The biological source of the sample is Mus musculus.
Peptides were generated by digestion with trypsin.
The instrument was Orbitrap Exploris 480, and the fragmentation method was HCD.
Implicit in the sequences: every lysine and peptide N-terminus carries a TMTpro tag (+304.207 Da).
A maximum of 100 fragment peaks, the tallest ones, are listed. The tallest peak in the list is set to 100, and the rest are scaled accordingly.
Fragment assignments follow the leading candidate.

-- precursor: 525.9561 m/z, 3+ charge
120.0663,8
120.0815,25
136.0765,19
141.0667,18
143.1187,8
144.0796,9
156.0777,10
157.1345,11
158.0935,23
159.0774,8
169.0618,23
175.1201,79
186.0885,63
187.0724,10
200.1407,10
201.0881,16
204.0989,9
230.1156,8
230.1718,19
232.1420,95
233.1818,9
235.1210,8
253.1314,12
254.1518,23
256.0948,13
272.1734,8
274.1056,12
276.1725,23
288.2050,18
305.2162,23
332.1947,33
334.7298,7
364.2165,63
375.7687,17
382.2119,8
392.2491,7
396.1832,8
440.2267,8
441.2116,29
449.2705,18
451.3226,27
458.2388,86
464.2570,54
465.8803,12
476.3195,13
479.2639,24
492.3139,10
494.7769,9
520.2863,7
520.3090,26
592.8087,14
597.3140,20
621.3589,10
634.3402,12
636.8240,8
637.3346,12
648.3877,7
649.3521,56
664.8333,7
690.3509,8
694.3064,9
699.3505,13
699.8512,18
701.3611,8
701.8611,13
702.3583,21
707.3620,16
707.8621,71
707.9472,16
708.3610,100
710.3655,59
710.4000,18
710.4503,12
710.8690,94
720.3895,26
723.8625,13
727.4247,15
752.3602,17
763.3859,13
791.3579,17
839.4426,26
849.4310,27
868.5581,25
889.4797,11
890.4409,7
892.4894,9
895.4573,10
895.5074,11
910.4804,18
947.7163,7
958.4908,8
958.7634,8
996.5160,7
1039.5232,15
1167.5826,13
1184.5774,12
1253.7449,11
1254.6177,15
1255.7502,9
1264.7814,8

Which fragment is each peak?
175.1201	y1 +R
232.1420	y2 +G
458.2388	y4 +PE
727.4247	y6 +LR
364.2165	y6^2
464.2570	y8^2 +AE
592.8087	y11^2 +GAE
392.2491	b1 +S
449.2705	b2 +G
520.3090	b3 +A
649.3521	b4 +E
720.3895	b5 +A
849.4310	b6 +E
158.0935	y1-NH3
440.2267	y4-H2O
441.2116	y4-NH3
597.3140	y5-NH3
710.4000	y6-NH3
839.4426	y7-NH3
910.4804	y8-NH3
1039.5232	y9-NH3
1167.5826	y11-NH3
492.3139	a3
621.3589	a4
305.2162	whole tag

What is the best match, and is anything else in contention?
SGAEAELRPEGR 0.99

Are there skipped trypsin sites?
None were missed.

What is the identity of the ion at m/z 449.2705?
That's b2 at m/z 449.2705, in other words the first 2 residues (SG), charge 1+.

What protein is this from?
Serine/threonine-protein kinase MRCK gamma (Cdc42bpg, Q80UW5), residues 837 to 848.